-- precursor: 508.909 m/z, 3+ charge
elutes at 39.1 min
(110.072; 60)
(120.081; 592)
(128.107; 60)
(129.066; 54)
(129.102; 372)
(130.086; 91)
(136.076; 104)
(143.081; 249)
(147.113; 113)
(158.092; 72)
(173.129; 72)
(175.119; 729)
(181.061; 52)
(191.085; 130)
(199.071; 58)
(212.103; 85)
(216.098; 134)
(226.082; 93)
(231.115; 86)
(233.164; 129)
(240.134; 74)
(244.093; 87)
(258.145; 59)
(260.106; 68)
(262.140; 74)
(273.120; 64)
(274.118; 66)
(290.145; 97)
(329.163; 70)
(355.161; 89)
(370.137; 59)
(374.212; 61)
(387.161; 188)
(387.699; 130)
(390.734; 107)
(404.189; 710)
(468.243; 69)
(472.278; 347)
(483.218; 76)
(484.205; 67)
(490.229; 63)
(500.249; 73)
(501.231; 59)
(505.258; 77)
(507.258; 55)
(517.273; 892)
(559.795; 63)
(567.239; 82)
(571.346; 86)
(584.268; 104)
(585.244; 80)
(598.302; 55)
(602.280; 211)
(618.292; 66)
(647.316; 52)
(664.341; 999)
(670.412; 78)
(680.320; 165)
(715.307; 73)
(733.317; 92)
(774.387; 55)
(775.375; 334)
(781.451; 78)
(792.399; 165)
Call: NEKETMQFLNDR
Confidence: confident, 99%
Runners-up: none found
Molecular formula: C63H101N19O23S; Calculated mass: 1523.7038 Da; Neutral mass: 1523.705 Da; Order not shown by the fragments: N1-E2, K3-E4
Identified fragments: 120.081 -> imm F | 158.092 -> y1-NH3 | 175.119 -> y1 | 216.098 -> a2 | 226.082 -> b2-H2O | 240.134 -> internal EK-H2O | 244.093 -> b2 | 258.145 -> internal EK | 260.106 -> internal MQ | 273.120 -> y2-NH3 | 290.145 -> y2 | 355.161 -> b3-NH3 | 387.161 -> y3-NH3 | 387.699 -> y6-H2O++ | 404.189 -> y3 | 483.218 -> b4-H2O | 484.205 -> b4-NH3 | 490.229 -> internal KETM | 500.249 -> y4-NH3 | 501.231 -> b4 | 517.273 -> y4 | 584.268 -> b5-H2O | 602.280 -> b5 | 618.292 -> b10++ | 647.316 -> y5-NH3 | 664.341 -> y5 | 715.307 -> b6-H2O | 733.317 -> b6 | 774.387 -> y6-H2O | 775.375 -> y6-NH3 | 792.399 -> y6

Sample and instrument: The biological material was derived from Homo sapiens. Precursors were fragmented using HCD.